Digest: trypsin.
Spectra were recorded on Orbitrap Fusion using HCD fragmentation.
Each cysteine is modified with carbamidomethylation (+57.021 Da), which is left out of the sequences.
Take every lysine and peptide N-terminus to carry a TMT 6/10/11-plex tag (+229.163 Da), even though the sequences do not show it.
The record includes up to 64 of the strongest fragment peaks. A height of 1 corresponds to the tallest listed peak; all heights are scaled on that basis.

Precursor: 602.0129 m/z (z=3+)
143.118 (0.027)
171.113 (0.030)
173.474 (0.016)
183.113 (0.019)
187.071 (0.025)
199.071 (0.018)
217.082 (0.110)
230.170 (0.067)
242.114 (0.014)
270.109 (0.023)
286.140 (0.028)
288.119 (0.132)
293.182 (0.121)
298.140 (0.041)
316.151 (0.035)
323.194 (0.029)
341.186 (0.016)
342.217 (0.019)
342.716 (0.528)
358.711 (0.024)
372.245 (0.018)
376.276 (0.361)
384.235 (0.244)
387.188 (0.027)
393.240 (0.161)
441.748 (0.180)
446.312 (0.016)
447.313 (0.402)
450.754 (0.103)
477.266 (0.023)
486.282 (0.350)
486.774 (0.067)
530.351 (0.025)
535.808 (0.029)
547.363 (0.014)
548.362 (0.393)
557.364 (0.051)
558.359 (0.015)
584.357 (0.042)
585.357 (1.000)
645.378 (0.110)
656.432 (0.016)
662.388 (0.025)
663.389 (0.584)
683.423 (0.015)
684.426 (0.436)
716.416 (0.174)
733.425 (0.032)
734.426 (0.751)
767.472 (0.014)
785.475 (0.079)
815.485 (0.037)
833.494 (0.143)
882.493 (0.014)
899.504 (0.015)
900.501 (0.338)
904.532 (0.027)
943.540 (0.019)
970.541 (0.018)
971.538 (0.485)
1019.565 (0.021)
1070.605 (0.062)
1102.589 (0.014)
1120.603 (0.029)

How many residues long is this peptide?
Its length is 14 residues.

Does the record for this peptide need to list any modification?
No reportable modification.

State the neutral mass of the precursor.
1803.017 Da, from (m/z − 1.00728) × 3.

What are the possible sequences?
  AANVVTDAVADTAK: 99%

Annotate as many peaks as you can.
int AV-CO: 143.12
int AV: 171.11
int DA: 187.07
int TD-H2O: 199.07
int TD: 217.08
tag ion: 230.17
int TDA-H2O: 270.11
int DAV: 286.14
int TDA: 288.12
int VTD-H2O: 298.14
int VTD: 316.15
y4-H2O++: 323.19
y5-H2O++: 358.71
b2: 372.25
y1: 376.28
int VTDA: 387.19
y2: 447.31
y3-H2O: 530.35
y3: 548.36
a4: 557.36
b4: 585.36
y4-H2O: 645.38
a5: 656.43
y4: 663.39
b5: 684.43
y5-H2O: 716.42
y5: 734.43
b6: 785.48
y6-H2O: 815.49
y6: 833.49
b7-H2O: 882.49
b7: 900.50
y7: 904.53
a8: 943.54
b8: 971.54
y8: 1019.57
b9: 1070.61
y9-H2O: 1102.59
y9: 1120.60

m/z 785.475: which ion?
What appears at m/z 785.475 is b6, namely the first 6 residues (AANVVT), charge 1+.

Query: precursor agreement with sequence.
From the calculated m/z, 602.0121, an error of +1.4 ppm follows.

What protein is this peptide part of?
Uncharacterized protein (CHLRE_14g632350v5, A0A2K3CYS9), residues 129 to 142.

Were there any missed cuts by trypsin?
None were missed.